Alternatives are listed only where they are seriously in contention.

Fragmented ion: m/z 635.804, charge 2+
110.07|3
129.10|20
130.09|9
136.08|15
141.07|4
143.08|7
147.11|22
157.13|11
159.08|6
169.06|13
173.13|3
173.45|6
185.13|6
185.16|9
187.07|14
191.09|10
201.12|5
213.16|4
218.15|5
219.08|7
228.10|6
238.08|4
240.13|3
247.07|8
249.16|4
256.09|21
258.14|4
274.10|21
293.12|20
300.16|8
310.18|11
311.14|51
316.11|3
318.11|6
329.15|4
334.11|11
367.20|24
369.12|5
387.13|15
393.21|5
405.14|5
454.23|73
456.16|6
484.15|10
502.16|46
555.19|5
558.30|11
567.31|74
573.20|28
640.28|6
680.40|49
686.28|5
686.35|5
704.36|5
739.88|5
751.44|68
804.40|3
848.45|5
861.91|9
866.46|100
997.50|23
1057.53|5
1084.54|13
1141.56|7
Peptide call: EGSMDAIISGYK
ID confidence: almost certain, 99%
Modified residues: none
Share of listed intensity explained: 78%
Bond coverage: 11 of 11
Precursor neutral mass: 1269.593 Da
Residues the ladder does not order: none
Peak identities: y1-H2O at 129.10 | y1-NH3 at 130.09 | imm. Y at 136.08 | y1 at 147.11 | int(AI-CO) at 157.13 | a2 at 159.08 | b2-H2O at 169.06 | int(IS-CO) at 173.13 | int(AI) at 185.13 | b2 at 187.07 | int(SM-CO) at 191.09 | int(IS) at 201.12 | int(SM) at 219.08 | int(ISG-H2O) at 240.13 | int(MD) at 247.07 | b3-H2O at 256.09 | int(ISG) at 258.14 | b3 at 274.10 | int(DAI) at 300.16 | y2 at 310.18 | int(MDA) at 318.11 | int(SMD) at 334.11 | y3 at 367.20 | b4-H2O at 387.13 | b4 at 405.14 | y4 at 454.23 | b5-H2O at 502.16 | y5 at 567.31 | b6-H2O at 573.20 | y6 at 680.40 | b7-H2O at 686.28 | y7 at 751.44 | y8-H2O at 848.45 | y8 at 866.46 | y9 at 997.50 | y10 at 1084.54 | y11 at 1141.56

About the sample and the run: The study covers Sulfurospirillum multivorans and Sulfurospirillum cavolei NBRC 109482. The protein sample was treated with trypsin for digestion. Fragmentation was carried out by HCD, with Orbitrap Fusion as the instrument.